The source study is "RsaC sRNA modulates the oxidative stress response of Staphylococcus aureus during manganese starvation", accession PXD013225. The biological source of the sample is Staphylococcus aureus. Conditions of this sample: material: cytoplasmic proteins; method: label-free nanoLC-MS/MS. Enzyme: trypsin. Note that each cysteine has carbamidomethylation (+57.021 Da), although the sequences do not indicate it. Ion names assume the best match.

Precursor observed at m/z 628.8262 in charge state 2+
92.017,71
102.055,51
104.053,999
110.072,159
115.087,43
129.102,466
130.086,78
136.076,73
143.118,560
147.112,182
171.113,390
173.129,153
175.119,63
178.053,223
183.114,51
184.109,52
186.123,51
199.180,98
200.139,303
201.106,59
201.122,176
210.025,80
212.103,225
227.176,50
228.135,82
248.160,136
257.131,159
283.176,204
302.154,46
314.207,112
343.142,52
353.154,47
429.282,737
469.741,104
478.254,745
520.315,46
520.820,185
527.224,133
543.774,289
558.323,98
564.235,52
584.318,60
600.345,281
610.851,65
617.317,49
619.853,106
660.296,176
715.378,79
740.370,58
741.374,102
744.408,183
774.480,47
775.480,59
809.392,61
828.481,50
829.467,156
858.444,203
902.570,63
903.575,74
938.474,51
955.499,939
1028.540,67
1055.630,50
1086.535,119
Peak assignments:
147.112: y1 +K
429.282: y4 +PGK
558.323: y5 +E
744.408: y6 +W
858.444: y7 +N
955.499: y8 +P
478.254: y8 2+
1086.535: y9 +M
543.774: y9 2+
171.113: b2 +GI
302.154: b3 +M
129.102: y1-H2O
130.086: y1-NH3
938.474: y8-NH3
469.741: y8-NH3 2+
143.118: a2
184.109: internal PN-CO
186.123: internal GK
212.103: internal PN
283.176: internal PGK
343.142: internal MPN
527.224: internal PNWE
102.055: imm E
104.053: imm M
Rank 1: GIMPNWEPGKK
Est. probability: 99%
Modified residues: none
Molecular formula: C57H89N15O15S
Calculated mass: 1255.6383 Da
Mass error: -0.4 ppm
Cleavages seen: 7 of 10
Measured neutral mass: 1255.638 Da
Order not fixed by the main ion series: G1-I2, P8-K10